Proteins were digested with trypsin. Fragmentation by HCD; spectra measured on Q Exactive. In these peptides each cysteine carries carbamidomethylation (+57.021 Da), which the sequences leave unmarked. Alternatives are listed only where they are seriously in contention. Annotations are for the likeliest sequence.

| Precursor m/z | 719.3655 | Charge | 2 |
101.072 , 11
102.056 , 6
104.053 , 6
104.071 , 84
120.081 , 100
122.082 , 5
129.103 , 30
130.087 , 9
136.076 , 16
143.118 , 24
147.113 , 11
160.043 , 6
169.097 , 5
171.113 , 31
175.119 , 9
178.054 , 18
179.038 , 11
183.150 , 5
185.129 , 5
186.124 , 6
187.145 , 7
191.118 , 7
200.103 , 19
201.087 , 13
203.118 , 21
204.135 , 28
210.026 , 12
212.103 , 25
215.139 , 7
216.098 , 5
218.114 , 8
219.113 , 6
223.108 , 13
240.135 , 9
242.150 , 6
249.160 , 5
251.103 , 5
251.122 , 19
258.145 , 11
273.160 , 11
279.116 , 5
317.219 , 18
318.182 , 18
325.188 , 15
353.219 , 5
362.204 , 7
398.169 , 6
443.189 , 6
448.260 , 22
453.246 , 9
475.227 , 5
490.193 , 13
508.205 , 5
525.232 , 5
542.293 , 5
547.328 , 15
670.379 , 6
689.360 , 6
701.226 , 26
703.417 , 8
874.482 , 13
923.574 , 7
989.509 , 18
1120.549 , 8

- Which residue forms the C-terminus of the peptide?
  Lysine (K).

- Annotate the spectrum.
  {"imm. M": 104.05, "imm. F": 120.08, "y1-H2O": 129.10, "y1-NH3": 130.09, "a2": 143.12, "y1": 147.11, "b2": 171.11, "y2-H2O": 186.12, "y2": 204.14, "y3": 317.22, "b3": 318.18, "y4": 448.26, "y5": 547.33, "y7": 703.42, "y9": 874.48, "y10": 989.51, "y11": 1120.55}

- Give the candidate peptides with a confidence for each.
  VAFMDGNGVVMLGK
Reliability: high, 99%

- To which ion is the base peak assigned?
  The ion at m/z 120.081 is imm. F, corresponding to the immonium ion of phenylalanine.

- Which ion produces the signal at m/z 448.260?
  m/z 448.260 is identified as y4, representing the last 4 residues (MLGK), charge 1+.

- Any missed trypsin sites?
  No missed sites.